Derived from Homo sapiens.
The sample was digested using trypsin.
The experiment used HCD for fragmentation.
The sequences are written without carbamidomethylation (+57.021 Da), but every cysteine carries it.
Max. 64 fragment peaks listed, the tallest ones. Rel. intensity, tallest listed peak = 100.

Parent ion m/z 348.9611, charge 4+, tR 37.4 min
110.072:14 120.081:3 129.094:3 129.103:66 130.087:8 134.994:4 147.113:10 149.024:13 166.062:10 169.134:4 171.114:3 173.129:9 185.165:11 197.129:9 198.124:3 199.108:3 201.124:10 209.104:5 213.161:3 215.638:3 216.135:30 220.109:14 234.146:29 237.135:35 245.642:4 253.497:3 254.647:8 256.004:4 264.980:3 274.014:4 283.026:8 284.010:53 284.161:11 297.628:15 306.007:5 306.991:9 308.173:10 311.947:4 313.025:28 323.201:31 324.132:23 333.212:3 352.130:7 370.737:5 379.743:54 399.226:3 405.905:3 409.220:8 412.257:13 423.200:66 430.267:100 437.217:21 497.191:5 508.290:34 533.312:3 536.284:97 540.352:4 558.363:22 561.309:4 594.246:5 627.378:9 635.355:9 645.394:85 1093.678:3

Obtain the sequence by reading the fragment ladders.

The precursor is at m/z 348.9611, its charge is 4+, and its neutral mass is 1391.815 Da.

y series, reading in from the C-terminus, initial value water plus a proton (19.018):
y1 147.113: +128.095 = K
y2 234.146: +87.033 = S
y3 333.212: +99.066 = V
y4 430.267: +97.055 = P
y5 558.363: +128.096 = K
y6 645.394: +87.031 = S
Last y ion to MH+: 747.43 = a gap, left open

Stepping through the b ions from the N-terminus, beginning from a proton (1.007):
b2 237.135: +236.128 = a gap consistent with H + V
b3 308.173: +71.038 = A
b4 423.200: +115.027 = D
b5 536.284: +113.084 = L/I
b6 635.355: +99.071 = V

Given the precursor mass, the b ion at 635.355 and the y ion at 645.394 break bonds that are 113.08 apart: L/I

Sequence with mass gaps: <gap 236.128>ADLVLSKPVSK. Leu and Ile weigh the same, so both are written L.

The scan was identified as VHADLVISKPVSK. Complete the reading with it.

Gap 236.128 -> VH (236.127)
Its calculated mass is 1391.814 Da, and the precursor gives 1391.815.

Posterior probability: 99%
Labelled peaks: 147.113 y_1 | 234.146 y_2 | 333.212 y_3 | 430.267 y_4 | 215.638 y_4^2 | 558.363 y_5 | 645.394 y_6 | 323.201 y_6^2 | 379.743 y_7^2 | 253.497 y_7^3 | 237.135 b_2 | 308.173 b_3 | 423.200 b_4 | 536.284 b_5 | 635.355 b_6 | 129.103 y_1-H2O | 130.087 y_1-NH3 | 216.135 y_2-H2O | 412.257 y_4-H2O | 540.352 y_5-H2O | 627.378 y_6-H2O | 370.737 y_7-H2O^2 | 508.290 a_5 | 169.134 internal PV-CO | 173.129 internal IS-CO | 185.165 internal LV-CO | 197.129 internal PV | 201.124 internal IS | 209.104 internal HA | 213.161 internal LV | 284.161 internal PVS | 324.132 internal HAD | 399.226 internal ADLV | 437.217 internal HADL | 110.072 H immonium